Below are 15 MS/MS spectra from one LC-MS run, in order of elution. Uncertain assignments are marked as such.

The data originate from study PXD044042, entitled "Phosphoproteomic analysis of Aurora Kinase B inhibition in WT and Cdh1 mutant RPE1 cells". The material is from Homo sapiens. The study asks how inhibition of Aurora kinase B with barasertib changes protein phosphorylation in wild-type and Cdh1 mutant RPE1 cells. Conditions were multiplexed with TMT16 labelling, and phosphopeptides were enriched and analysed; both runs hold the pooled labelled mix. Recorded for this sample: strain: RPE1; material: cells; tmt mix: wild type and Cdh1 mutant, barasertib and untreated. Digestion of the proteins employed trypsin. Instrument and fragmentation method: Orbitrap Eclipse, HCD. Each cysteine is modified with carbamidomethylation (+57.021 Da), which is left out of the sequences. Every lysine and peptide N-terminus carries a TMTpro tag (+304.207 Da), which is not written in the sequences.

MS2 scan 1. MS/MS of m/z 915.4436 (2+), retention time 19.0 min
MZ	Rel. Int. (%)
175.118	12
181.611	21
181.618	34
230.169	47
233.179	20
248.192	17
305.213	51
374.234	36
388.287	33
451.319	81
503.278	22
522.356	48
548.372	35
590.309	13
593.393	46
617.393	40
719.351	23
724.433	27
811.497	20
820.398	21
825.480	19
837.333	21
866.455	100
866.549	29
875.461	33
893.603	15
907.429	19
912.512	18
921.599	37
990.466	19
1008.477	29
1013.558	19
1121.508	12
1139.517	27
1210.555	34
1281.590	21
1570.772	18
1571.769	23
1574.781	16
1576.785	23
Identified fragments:
- whole tag, 305.21
- y_1, 451.32
- b_2-H3PO4, 503.28
- y_2, 522.36
- b_3-H3PO4, 590.31
- y_3, 593.39
- b_4-H3PO4, 719.35
- y_4, 724.43
- b_5-H3PO4, 820.40
- y_5, 825.48
- p-H3PO4(2+), 866.46
- b_6-H3PO4, 907.43
- y_6, 912.51
- b_7-H3PO4, 1008.48
- y_7, 1013.56
- b_8-H3PO4, 1139.52
- b_9-H3PO4, 1210.56
- b_10-H3PO4, 1281.59
Proposed sequence: S(ph)ESETSTMAAK (confidence 95%)
Theoretical neutral mass: 1828.8775 Da | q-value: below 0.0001 | Protein's organism: Homo sapiens

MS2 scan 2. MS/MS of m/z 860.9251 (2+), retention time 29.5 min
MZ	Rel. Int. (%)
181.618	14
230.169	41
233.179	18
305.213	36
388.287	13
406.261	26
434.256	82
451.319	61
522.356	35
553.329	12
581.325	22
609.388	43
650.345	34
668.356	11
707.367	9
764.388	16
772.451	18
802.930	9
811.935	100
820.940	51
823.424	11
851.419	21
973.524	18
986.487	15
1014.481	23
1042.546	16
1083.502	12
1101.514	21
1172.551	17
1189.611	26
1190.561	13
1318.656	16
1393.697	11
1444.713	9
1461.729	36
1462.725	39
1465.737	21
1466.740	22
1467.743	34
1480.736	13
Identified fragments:
- whole tag, 305.21
- a_1, 406.26
- b_1, 434.26
- y_1, 451.32
- y_2, 522.36
- a_2, 553.33
- b_2, 581.33
- y_3, 609.39
- b_3-H3PO4, 650.35
- b_4-H3PO4, 707.37
- b_5-H3PO4, 764.39
- y_4, 772.45
- p-H3PO4(2+), 811.94
- b_6-H3PO4, 851.42
- y_7, 973.52
- b_7-H3PO4, 1014.48
- y_8-H3PO4, 1042.55
- b_8-H3PO4, 1101.51
- b_9-H3PO4, 1172.55
- y_9-H3PO4, 1189.61
Proposed sequence: EFS(ph)GGSYSAK (confidence 70%) / EFSGGS(ph)YSAK (confidence 25%)
Same sequence; the site is what is uncertain.
Protein's organism: Homo sapiens

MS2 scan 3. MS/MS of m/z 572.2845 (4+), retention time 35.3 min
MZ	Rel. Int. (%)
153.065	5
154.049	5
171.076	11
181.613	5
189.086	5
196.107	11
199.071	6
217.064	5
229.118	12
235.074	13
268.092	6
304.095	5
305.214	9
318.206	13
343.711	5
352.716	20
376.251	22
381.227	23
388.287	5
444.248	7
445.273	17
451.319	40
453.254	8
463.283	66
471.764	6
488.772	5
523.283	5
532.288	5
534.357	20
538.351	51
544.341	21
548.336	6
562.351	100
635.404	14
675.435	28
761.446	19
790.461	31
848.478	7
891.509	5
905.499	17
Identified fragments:
- int(TS-H2O), 171.08
- int(TS), 189.09
- int(SM(ox)-H2O), 217.06
- int(LD), 229.12
- int(SM(ox)), 235.07
- whole tag, 305.21
- y_3(2+), 318.21
- y_4-H3PO4(2+), 352.72
- b_1, 376.25
- y_5-H3PO4(2+), 381.23
- b_2-H2O, 445.27
- y_1, 451.32
- y_7-H3PO4(2+), 453.25
- b_2, 463.28
- y_8-H3PO4(2+), 488.77
- y_9-H3PO4(2+), 532.29
- a_3, 534.36
- y_2, 538.35
- b_3-H2O, 544.34
- b_3, 562.35
- y_3, 635.40
- b_4, 675.44
- y_5-H3PO4, 761.45
- b_5, 790.46
- y_6-H3PO4, 848.48
- b_6, 891.51
- y_7-H3PO4, 905.50
Proposed sequence: ASVLDTSM(ox)SAGSGS(ph)PSK (confidence 99%)
Theoretical neutral mass: 2285.1107 Da | Protein's organism: Homo sapiens

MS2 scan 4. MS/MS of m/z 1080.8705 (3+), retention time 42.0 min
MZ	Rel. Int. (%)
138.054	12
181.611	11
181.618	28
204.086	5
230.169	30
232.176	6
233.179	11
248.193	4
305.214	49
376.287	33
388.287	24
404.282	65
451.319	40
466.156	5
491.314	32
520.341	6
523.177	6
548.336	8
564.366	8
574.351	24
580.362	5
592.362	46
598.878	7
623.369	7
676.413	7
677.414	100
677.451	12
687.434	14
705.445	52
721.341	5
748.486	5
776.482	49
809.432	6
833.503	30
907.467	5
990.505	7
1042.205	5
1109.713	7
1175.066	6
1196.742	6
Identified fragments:
- whole tag, 305.21
- a_1, 376.29
- b_1, 404.28
- y_1, 451.32
- b_2, 491.31
- int(SK), 520.34
- a_3, 564.37
- b_3-H2O, 574.35
- y_2, 580.36
- b_3, 592.36
- y_5(2+), 598.88
- y_3, 677.41
- a_4, 677.45
- b_4-H2O, 687.43
- b_4, 705.45
- a_5, 748.49
- b_5, 776.48
- b_6, 833.50
- y_4, 1109.71
- y_5, 1196.74
Proposed sequence: VSTLAGPS(ph)SDDENEEESKPEK (confidence 55%) / VSTLAGPSS(ph)DDENEEESKPEK (confidence 45%)
Same sequence; the site is what is uncertain.
Protein's organism: Homo sapiens

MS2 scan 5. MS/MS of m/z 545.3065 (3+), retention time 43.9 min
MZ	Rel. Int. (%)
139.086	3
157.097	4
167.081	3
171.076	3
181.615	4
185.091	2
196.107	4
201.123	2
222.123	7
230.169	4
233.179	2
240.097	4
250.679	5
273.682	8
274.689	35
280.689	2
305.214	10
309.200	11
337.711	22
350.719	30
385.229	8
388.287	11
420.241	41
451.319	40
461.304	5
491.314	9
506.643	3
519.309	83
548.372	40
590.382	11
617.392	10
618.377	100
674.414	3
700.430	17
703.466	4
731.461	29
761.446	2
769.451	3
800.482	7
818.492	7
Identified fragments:
- int(LS), 201.12
- y_2(2+), 274.69
- whole tag, 305.21
- y_3-H3PO4(2+), 309.20
- b_1, 420.24
- y_1, 451.32
- a_2, 491.31
- b_2, 519.31
- y_2, 548.37
- a_3, 590.38
- y_3-H3PO4, 617.39
- b_3, 618.38
- a_4, 703.47
- b_4, 731.46
- b_5-H2O, 800.48
- b_5, 818.49
Proposed sequence: DVVLSTS(ph)PK (confidence 98%)
Theoretical neutral mass: 1632.8985 Da | Protein's organism: Homo sapiens

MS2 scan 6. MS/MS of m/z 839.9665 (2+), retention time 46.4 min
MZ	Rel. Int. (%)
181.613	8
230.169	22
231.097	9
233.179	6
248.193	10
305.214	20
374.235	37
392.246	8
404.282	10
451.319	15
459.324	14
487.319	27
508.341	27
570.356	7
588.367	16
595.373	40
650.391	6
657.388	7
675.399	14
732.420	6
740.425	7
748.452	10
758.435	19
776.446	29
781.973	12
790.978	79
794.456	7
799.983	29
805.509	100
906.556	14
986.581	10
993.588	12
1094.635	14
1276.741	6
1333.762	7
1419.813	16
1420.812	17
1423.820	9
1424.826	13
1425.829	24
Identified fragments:
- whole tag, 305.21
- y_1, 451.32
- b_2-H3PO4, 487.32
- y_2, 508.34
- b_3-H3PO4, 588.37
- y_3, 595.37
- b_4-H3PO4, 675.40
- b_5-H3PO4, 776.45
- p-H3PO4(2+), 790.98
- y_5, 805.51
- y_6, 906.56
- b_7-H3PO4, 986.58
- y_7, 993.59
- y_8, 1094.64
Proposed sequence: S(ph)ITSTPLSGK (confidence 98%)
Theoretical neutral mass: 1677.9199 Da | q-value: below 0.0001 | Protein's organism: Homo sapiens

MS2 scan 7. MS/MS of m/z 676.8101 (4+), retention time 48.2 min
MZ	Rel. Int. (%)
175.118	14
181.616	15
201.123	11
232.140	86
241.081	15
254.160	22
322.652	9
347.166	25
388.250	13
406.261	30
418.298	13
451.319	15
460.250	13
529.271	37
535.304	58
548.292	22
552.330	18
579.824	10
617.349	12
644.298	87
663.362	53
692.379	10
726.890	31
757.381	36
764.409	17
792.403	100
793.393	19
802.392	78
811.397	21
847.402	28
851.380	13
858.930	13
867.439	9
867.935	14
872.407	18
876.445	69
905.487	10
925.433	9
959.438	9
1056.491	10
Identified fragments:
- y_1, 175.12
- y_2, 232.14
- int(PR), 254.16
- y_6-H3PO4(2+), 322.65
- y_3, 347.17
- b_1, 406.26
- y_4, 460.25
- y_5-H3PO4, 529.27
- b_2, 535.30
- b_7(2+), 579.82
- y_6-H3PO4, 644.30
- b_3, 663.36
- b_9(2+), 692.38
- b_10-H3PO4(2+), 726.89
- y_7-H3PO4, 757.38
- a_4, 764.41
- b_4, 792.40
- y_15-H3PO4(2+), 851.38
- y_8-H3PO4, 872.41
- b_13-H3PO4(2+), 876.45
- b_5, 905.49
- b_13(2+), 925.43
- y_9-H3PO4, 959.44
- y_10-H3PO4, 1056.49
Proposed sequence: TEQELPRPQS(ph)PSDLDS(ph)LDGR (confidence 99%)
Theoretical neutral mass: 2703.2115 Da | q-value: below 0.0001 | Protein's organism: Homo sapiens

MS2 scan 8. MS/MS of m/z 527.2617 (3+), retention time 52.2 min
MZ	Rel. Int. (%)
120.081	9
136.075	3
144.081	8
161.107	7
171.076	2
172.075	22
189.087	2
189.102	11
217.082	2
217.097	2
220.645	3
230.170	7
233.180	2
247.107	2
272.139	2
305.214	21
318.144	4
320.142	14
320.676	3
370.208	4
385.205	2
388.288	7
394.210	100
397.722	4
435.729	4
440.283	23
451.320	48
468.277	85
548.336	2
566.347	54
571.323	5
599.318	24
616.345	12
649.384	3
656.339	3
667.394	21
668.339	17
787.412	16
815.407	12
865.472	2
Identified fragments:
- imm. F, 120.08
- imm. Y, 136.08
- int(TD-CO), 189.09
- int(TD), 217.08
- whole tag, 305.21
- a_1, 440.28
- y_1, 451.32
- b_1, 468.28
- y_2-H2O, 548.34
- y_2, 566.35
- a_2, 571.32
- b_2, 599.32
- y_3-H2O, 649.38
- y_3, 667.39
- b_3-H3PO4, 668.34
- b_4-H3PO4, 815.41
Proposed sequence: YMS(ph)FTDK (confidence 99%)
Theoretical neutral mass: 1578.7650 Da | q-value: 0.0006 | Protein's organism: Homo sapiens

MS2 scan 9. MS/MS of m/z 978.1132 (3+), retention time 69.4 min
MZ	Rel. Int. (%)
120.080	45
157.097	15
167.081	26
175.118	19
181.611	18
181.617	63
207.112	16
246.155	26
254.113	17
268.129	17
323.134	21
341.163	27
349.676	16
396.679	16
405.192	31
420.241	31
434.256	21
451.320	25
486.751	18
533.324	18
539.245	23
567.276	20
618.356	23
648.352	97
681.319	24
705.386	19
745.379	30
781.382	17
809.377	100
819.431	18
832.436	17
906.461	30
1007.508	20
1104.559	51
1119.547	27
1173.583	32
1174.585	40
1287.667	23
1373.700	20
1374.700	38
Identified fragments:
- imm. F, 120.08
- y_1, 175.12
- y_2, 246.16
- b_1, 420.24
- b_2, 567.28
- y_6, 618.36
- b_3, 681.32
- y_7, 705.39
- b_4-CH4SO, 745.38
- a_4, 781.38
- b_4, 809.38
- y_8, 819.43
- y_9, 906.46
- y_10, 1007.51
- y_11, 1104.56
- y_12-H3PO4, 1173.58
- y_12-H3PO4+i, 1174.59
- y_14-H3PO4, 1373.70
Proposed sequence: DM(ox)NQPSSSFFSIS(ph)PTSNSSATIAR (confidence 90%)
Theoretical neutral mass: 2931.3282 Da | Protein's organism: Homo sapiens

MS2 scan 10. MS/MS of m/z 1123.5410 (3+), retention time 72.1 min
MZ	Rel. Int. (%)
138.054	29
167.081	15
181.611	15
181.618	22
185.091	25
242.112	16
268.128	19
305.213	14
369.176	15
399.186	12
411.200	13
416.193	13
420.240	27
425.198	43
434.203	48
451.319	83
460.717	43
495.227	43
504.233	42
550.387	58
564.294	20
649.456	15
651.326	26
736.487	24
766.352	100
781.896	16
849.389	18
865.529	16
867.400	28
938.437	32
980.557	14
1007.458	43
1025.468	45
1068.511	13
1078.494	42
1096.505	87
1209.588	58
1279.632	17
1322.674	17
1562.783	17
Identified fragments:
- int(PS-H2O), 167.08
- int(PS), 185.09
- whole tag, 305.21
- int(PSVD), 399.19
- b_1, 420.24
- y_1, 451.32
- y_2, 550.39
- b_3, 564.29
- y_3, 649.46
- b_4, 651.33
- y_4, 736.49
- b_5, 766.35
- y_12-H3PO4(2+), 781.90
- b_6-H2O, 849.39
- y_5, 865.53
- b_6, 867.40
- b_7, 938.44
- y_6, 980.56
- b_8-H2O, 1007.46
- b_8, 1025.47
- a_9, 1068.51
- b_9-H2O, 1078.49
- b_9, 1096.51
- b_10, 1209.59
- y_9-H3PO4, 1279.63
- b_11, 1322.67
- y_12-H3PO4, 1562.78
Proposed sequence: DSGSDTASAIIPSTTPSVDS(ph)DDESVVK (confidence 85%) / DSGSDTASAIIPSTTPS(ph)VDSDDESVVK (confidence 15%)
Same sequence; the site is what is uncertain.
Theoretical neutral mass: 3367.6053 Da | Protein's organism: Homo sapiens

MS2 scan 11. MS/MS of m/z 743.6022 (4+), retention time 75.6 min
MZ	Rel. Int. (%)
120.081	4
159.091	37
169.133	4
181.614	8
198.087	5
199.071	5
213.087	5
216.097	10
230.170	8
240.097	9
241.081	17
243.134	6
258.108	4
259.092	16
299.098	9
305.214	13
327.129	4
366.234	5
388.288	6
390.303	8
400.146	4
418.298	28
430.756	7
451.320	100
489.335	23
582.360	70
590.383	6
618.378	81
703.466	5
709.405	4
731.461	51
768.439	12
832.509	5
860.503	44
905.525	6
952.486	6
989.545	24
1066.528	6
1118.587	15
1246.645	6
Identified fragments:
- imm. W, 159.09
- int(QS-H2O), 198.09
- int(QS), 216.10
- int(EQ-H2O), 240.10
- int(EE-H2O), 241.08
- int(EL), 243.13
- int(EQ), 258.11
- int(EE), 259.09
- whole tag, 305.21
- a_1, 390.30
- b_1, 418.30
- y_1, 451.32
- b_2, 489.34
- y_2, 582.36
- a_3, 590.38
- b_3, 618.38
- a_4, 703.47
- b_4, 731.46
- y_3, 768.44
- a_5, 832.51
- b_5, 860.50
- y_5-H3PO4, 952.49
- b_6, 989.55
- y_6-H3PO4, 1066.53
- b_7, 1118.59
- b_8, 1246.65
Proposed sequence: IAELEEEQSQGSTTNS(ph)DWMK (confidence 90%)
Theoretical neutral mass: 2970.3815 Da | Protein's organism: Homo sapiens

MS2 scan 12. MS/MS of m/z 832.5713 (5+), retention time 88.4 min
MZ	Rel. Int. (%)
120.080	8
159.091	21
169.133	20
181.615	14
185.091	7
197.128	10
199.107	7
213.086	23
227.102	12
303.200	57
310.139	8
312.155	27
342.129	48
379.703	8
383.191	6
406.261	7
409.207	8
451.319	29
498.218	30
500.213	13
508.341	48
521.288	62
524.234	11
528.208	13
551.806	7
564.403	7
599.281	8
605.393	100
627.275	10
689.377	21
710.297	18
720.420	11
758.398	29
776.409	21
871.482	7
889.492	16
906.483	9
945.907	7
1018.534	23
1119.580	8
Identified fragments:
- imm. W, 159.09
- int(VP-CO), 169.13
- int(DP-CO), 185.09
- int(VP), 197.13
- int(EP-CO), 199.11
- int(DP), 213.09
- int(EP), 227.10
- y_3(2+), 303.20
- int(PDP), 310.14
- int(VPD), 312.16
- int(PED), 342.13
- int(PVDA), 383.19
- b_1, 406.26
- int(VPDP), 409.21
- y_1, 451.32
- int(PVDAD), 498.22
- y_2, 508.34
- b_2, 521.29
- int(PDPVD), 524.23
- int(PEDW), 528.21
- y_8(2+), 551.81
- y_3, 605.39
- int(PEDWV), 627.28
- b_4, 689.38
- y_4, 720.42
- b_5-H2O, 758.40
- b_5, 776.41
- b_6-H2O, 871.48
- b_6, 889.49
- y_6, 906.48
- b_7, 1018.53
- b_8, 1119.58
Proposed sequence: TDPASLETGQDS(ph)EDDSGEPEDWVPDPVDADPGK (confidence 45%) / TDPASLETGQDSEDDS(ph)GEPEDWVPDPVDADPGK (confidence 40%)
Same sequence; the site is what is uncertain.
Protein's organism: Homo sapiens

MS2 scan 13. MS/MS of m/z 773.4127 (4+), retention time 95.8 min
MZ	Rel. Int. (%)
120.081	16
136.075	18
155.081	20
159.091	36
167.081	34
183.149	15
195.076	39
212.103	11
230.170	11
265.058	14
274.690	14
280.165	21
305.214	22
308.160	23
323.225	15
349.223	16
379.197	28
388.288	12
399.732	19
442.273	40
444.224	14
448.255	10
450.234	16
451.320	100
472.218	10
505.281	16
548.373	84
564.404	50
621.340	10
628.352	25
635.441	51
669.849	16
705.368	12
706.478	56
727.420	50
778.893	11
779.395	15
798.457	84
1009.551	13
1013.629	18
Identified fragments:
- imm. Y, 136.08
- int(PG), 155.08
- imm. W, 159.09
- int(PGG), 212.10
- whole tag, 305.21
- b_4(2+), 399.73
- b_1, 442.27
- b_5(2+), 448.26
- y_1, 451.32
- int(PGGPY), 472.22
- b_7(2+), 505.28
- y_2, 564.40
- b_2, 628.35
- y_3, 635.44
- b_10-H3PO4(2+), 669.85
- b_11-H3PO4(2+), 705.37
- y_4, 706.48
- b_3, 727.42
- b_4, 798.46
- b_7, 1009.55
Proposed sequence: HWVAPGGPYS(ph)AETPGVPSPIAALK (confidence 70%) / HWVAPGGPYSAETPGVPS(ph)PIAALK (confidence 20%) / HWVAPGGPYSAET(ph)PGVPSPIAALK (confidence 10%)
Same sequence; the site is what is uncertain.
Protein's organism: Homo sapiens

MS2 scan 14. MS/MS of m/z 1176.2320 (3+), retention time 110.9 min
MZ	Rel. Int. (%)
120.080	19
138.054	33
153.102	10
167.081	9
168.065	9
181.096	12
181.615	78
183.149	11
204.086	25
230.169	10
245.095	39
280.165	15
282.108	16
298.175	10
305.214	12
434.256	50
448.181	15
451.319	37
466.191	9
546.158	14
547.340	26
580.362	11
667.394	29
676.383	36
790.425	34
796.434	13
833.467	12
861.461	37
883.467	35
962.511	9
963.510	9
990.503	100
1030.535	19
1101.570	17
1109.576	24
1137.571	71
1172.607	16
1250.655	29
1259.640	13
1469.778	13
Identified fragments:
- imm. F, 120.08
- int(PM(ox)), 245.10
- int(PLS-H2O), 280.17
- int(PLS), 298.18
- whole tag, 305.21
- b_1, 434.26
- y_1, 451.32
- b_2, 547.34
- y_2, 580.36
- y_3, 667.39
- b_3, 676.38
- b_4, 790.43
- y_4, 796.43
- a_5, 833.47
- b_5, 861.46
- y_5, 883.47
- a_6, 962.51
- a_6+i, 963.51
- b_6, 990.50
- y_6, 1030.54
- y_7, 1101.57
- a_7, 1109.58
- b_7, 1137.57
- y_8, 1172.61
- b_8, 1250.66
- y_9, 1259.64
- y_11, 1469.78
Proposed sequence: ELENAEFIPM(ox)PDSPS(ph)PLSAAFSESEK (confidence 50%) / ELENAEFIPM(ox)PDS(ph)PSPLSAAFSESEK (confidence 50%)
Same sequence; the site is what is uncertain.
Protein's organism: Homo sapiens

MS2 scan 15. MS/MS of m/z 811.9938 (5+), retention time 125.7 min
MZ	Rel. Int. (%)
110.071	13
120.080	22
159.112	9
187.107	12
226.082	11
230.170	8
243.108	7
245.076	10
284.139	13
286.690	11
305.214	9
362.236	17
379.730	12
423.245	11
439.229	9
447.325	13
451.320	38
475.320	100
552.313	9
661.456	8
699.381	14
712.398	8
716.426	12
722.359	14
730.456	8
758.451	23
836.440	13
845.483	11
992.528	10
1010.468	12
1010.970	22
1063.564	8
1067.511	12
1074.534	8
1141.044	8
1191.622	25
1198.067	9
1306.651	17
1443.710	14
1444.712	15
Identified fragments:
- imm. H, 110.07
- imm. F, 120.08
- int(SV-CO), 159.11
- int(SV), 187.11
- int(QN), 243.11
- int(ED), 245.08
- int(PW), 284.14
- whole tag, 305.21
- b_1, 362.24
- y_3, 439.23
- a_2, 447.33
- b_2, 475.32
- y_4, 552.31
- y_5, 699.38
- y_13(2+), 722.36
- a_4, 730.46
- b_4, 758.45
- y_6, 836.44
- b_5, 845.48
- y_8, 992.53
- y_18(2+), 1010.47
- y_18(2+)+i, 1010.97
- y_9, 1063.56
- b_7-H2O, 1074.53
- b_8, 1191.62
- y_12, 1306.65
- y_13, 1443.71
- y_13+i, 1444.71
Proposed sequence: GLPWSCSVEDVQNFLSDCTIHDGAAGVHFIYTR (confidence 90%)
Theoretical neutral mass: 4054.9267 Da | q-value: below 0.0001 | Protein's organism: Homo sapiens